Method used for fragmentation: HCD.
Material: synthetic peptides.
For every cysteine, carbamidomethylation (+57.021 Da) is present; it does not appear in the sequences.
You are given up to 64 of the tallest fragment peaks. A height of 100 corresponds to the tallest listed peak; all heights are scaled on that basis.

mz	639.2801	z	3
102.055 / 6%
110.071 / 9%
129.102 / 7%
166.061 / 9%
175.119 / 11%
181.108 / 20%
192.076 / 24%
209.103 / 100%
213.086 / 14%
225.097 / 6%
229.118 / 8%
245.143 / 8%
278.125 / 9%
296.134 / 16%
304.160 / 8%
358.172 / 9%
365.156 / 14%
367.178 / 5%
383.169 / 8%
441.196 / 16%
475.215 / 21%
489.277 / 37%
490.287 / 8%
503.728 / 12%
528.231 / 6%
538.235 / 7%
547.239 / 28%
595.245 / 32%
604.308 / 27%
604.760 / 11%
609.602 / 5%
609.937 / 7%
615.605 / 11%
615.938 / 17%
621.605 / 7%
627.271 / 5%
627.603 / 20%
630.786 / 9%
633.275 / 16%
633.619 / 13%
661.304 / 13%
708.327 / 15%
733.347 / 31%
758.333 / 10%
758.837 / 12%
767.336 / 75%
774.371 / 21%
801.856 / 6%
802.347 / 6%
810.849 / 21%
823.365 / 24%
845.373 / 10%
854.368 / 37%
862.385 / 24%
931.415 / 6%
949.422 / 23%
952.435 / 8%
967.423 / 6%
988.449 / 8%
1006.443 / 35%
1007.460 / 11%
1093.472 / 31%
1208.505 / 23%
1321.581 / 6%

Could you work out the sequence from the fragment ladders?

The precursor is at m/z 639.2801, its charge is 3+, and its neutral mass is 1914.818 Da.

From a start of water plus a proton (19.018), the y ions read from the C-terminal end:
y1 175.119: +156.101 = R
y2 304.160: +129.041 = E
y4 489.277: +185.117 = a gap, perhaps G + K
y5 604.308: +115.031 = D
y6 733.347: +129.039 = E
y7 862.385: +129.038 = E
y8 949.422: +87.037 = S
y9 1006.443: +57.021 = G
y10 1093.472: +87.029 = S
y11 1208.505: +115.033 = D
y12 1321.581: +113.076 = L/I
The last y ion falls 594.24 short of MH+, which corresponds to a gap that this step does not resolve

With a proton (1.007) as the starting point, the b ladder from the N-terminus reads:
b2 209.103: +208.096 = a gap, perhaps A + H
b3 296.134: +87.031 = S
b4 383.169: +87.035 = S
b6 595.245: +212.076 = a gap, perhaps D + P
b7 708.327: +113.082 = L/I
b8 823.365: +115.038 = D
b10 967.423: +144.058 = a gap, perhaps G + S

So far the sequence reads <gap 208.096>SS<gap 212.076>LDSGSEED<gap 185.117>ER, with masses in place of the unread parts. Leu and Ile weigh the same, so both are written L.

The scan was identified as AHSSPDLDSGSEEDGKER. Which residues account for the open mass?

AH weighs 208.096, for the gap of 208.096.
PD weighs 212.080, for the gap of 212.076.
GK weighs 185.116, for the gap of 185.117.
Peptide mass: 1914.819 Da (calculated).

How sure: 99%
Labelled peaks: 175.119 y1 +R | 304.160 y2 +E | 489.277 y4 +GK | 245.143 y4 2+ | 604.308 y5 +D | 733.347 y6 +E | 367.178 y6 2+ | 862.385 y7 +E | 949.422 y8 +S | 475.215 y8 2+ | 1006.443 y9 +G | 503.728 y9 2+ | 1093.472 y10 +S | 547.239 y10 2+ | 1208.505 y11 +D | 604.760 y11 2+ | 1321.581 y12 +L | 661.304 y12 2+ | 767.336 y14 2+ +PD | 810.849 y15 2+ +S | 854.368 y16 2+ +S | 615.605 y17 3+ +H | 209.103 b2 +AH | 296.134 b3 +S | 383.169 b4 +S | 595.245 b6 +PD | 708.327 b7 +L | 823.365 b8 +D | 967.423 b10 +SG | 358.172 y6-H2O 2+ | 845.373 y7-NH3 | 931.415 y8-H2O | 988.449 y9-H2O | 538.235 y10-H2O 2+ | 758.333 y14-H2O 2+ | 758.837 y14-NH3 2+ | 801.856 y15-H2O 2+ | 802.347 y15-NH3 2+ | 278.125 b3-H2O | 365.156 b4-H2O | 181.108 a2 | 633.275 prec-H2O 3+ | 213.086 internal PD | 225.097 internal HS | 229.118 internal DL | 441.196 internal PDLD | 528.231 internal PDLDS | 102.055 imm E | 110.071 imm H | 615.938 y17 3+ 13C